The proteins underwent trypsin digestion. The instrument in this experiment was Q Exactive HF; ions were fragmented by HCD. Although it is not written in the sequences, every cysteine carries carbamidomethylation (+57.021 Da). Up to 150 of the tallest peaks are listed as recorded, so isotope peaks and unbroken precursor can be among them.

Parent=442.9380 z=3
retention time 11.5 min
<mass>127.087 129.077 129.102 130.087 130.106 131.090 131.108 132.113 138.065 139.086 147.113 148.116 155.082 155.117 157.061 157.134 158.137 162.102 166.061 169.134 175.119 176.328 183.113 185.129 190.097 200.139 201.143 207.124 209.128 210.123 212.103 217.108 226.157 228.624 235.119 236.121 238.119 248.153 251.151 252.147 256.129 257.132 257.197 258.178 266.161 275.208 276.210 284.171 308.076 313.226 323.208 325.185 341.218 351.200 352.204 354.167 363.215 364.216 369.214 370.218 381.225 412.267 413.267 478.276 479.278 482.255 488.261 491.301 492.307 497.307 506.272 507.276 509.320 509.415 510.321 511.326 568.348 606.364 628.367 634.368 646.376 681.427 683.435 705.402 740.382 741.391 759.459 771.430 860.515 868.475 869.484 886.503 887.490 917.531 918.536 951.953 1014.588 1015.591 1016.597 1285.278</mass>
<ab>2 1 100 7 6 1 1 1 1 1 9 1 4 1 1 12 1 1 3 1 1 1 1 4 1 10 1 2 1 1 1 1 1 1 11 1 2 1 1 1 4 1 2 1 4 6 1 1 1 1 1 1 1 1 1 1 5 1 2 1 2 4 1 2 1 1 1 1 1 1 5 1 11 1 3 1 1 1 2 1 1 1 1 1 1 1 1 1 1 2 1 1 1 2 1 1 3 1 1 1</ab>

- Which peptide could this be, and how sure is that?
  LAKPGTIHPHKK (near certain, 99%)

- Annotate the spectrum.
  y1-H2O 129.102
y1-NH3 130.087
y1-H2O isotope 130.106
y1-NH3 isotope 131.090
y1-H2O 2nd isotope 131.108
y1 147.113
y1 isotope 148.116
a2 157.134
a2 isotope 158.137
b2 185.129
int PGT-H2O 238.119
int PGT 256.129
int PGT isotope 257.132
y2-H2O 257.197
y2-NH3 258.178
y2 275.208
y2 isotope 276.210
b3 313.226
b7 2+ 341.218
int PHK 363.215
int PHK isotope 364.216
int PGTI 369.214
int PGTI isotope 370.218
y3 412.267
y3 isotope 413.267
int PGTIH 506.272
int PGTIH isotope 507.276
y4 509.320
y4 isotope 510.321
y4 2nd isotope 511.326
b6 568.348
y5 646.376
b7 681.427
y6 759.459
y7 860.515
y8 917.531
y8 isotope 918.536
y9 1014.588
y9 isotope 1015.591
y9 2nd isotope 1016.597

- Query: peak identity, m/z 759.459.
  m/z 759.459 is labelled y6, which refers to the last 6 residues (IHPHKK), charge 1+.